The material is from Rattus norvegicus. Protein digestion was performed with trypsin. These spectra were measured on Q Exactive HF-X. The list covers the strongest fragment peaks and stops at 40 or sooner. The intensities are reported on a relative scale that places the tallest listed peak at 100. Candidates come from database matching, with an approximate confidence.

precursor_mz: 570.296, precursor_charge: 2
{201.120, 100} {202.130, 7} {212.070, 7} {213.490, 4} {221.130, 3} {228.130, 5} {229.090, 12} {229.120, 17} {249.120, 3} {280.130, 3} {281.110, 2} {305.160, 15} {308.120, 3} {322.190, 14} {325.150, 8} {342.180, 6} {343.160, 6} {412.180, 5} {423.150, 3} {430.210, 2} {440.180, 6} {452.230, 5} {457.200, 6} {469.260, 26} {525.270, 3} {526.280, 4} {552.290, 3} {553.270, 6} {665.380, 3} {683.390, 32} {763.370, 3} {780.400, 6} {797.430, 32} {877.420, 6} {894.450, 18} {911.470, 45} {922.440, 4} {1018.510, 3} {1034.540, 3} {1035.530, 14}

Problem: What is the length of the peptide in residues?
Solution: The peptide is 9 residues long.

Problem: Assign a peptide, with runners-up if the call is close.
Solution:
1. DLNNLTFFR (prob. 99%)

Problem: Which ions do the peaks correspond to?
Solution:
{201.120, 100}[a2] {202.130, 7}[none] {212.070, 7}[none] {213.490, 4}[none] {221.130, 3}[none] {228.130, 5}[none] {229.090, 12}[none] {229.120, 17}[b2] {249.120, 3}[none] {280.130, 3}[none] {281.110, 2}[none] {305.160, 15}[y2-NH3] {308.120, 3}[none] {322.190, 14}[y2] {325.150, 8}[b3-H2O] {342.180, 6}[internal LNN] {343.160, 6}[b3] {412.180, 5}[none] {423.150, 3}[none] {430.210, 2}[none] {440.180, 6}[b4-NH3] {452.230, 5}[y3-NH3] {457.200, 6}[b4] {469.260, 26}[y3] {525.270, 3}[none] {526.280, 4}[none] {552.290, 3}[y4-H2O] {553.270, 6}[b5-NH3] {665.380, 3}[y5-H2O] {683.390, 32}[y5] {763.370, 3}[none] {780.400, 6}[y6-NH3] {797.430, 32}[y6] {877.420, 6}[none] {894.450, 18}[y7-NH3] {911.470, 45}[y7] {922.440, 4}[none] {1018.510, 3}[none] {1034.540, 3}[none] {1035.530, 14}[none]

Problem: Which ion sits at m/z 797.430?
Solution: That peak, m/z 797.430, is y6: the last 6 residues (NLTFFR), charge 1+.

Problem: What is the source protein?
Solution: Cytochrome P450 4A14 (Cyp4a14, P20817), residues 220 to 228 (other genes whose proteins hold it: 1).